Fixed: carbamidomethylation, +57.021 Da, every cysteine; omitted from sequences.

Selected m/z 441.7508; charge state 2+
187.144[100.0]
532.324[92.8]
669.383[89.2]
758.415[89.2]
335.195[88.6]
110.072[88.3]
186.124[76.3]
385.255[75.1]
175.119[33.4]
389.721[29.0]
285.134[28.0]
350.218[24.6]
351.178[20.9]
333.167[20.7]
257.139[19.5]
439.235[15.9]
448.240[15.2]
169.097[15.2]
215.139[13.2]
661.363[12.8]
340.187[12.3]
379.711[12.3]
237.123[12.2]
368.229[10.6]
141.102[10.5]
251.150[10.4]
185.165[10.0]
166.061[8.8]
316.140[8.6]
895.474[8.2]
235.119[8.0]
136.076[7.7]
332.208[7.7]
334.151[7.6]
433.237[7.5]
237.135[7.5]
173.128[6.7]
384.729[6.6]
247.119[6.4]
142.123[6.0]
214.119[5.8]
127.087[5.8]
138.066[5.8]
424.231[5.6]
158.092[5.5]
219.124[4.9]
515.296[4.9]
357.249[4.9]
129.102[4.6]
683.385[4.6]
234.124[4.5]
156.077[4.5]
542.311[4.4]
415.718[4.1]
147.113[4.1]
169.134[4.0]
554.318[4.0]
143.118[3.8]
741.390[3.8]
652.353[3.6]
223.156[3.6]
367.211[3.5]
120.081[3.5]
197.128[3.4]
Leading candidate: NVHFPLR
Confidence: very high
Modified residues: none; Molecular formula: C41H63N13O9; Calculated monoisotopic mass: 881.4872 Da; Precursor error: -0.1 ppm; Matched intensity: 57%; Bond coverage: 5 of 6; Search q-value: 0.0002; Observed mass: 881.487 Da; Order taken from the database: P5-L6
Marked peaks:
175.119 y1
385.255 y3
532.324 y4
669.383 y5
335.195 y5^2
384.729 y6^2
214.119 b2
351.178 b3
158.092 y1-NH3
368.229 y3-NH3
515.296 y4-NH3
652.353 y5-NH3
333.167 b3-H2O
334.151 b3-NH3
186.124 a2
433.237 precursor-NH3^2
237.135 int VH
257.139 int HF-CO
285.134 int HF
110.072 immonium H
120.081 immonium F

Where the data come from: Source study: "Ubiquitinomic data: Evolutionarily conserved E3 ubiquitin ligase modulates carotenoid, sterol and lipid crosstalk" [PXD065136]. This sample is of Phaffia rhodozyma origin. Proteins were proteolysed with trypsin. Data were collected with HCD fragmentation on Q Exactive HF-X.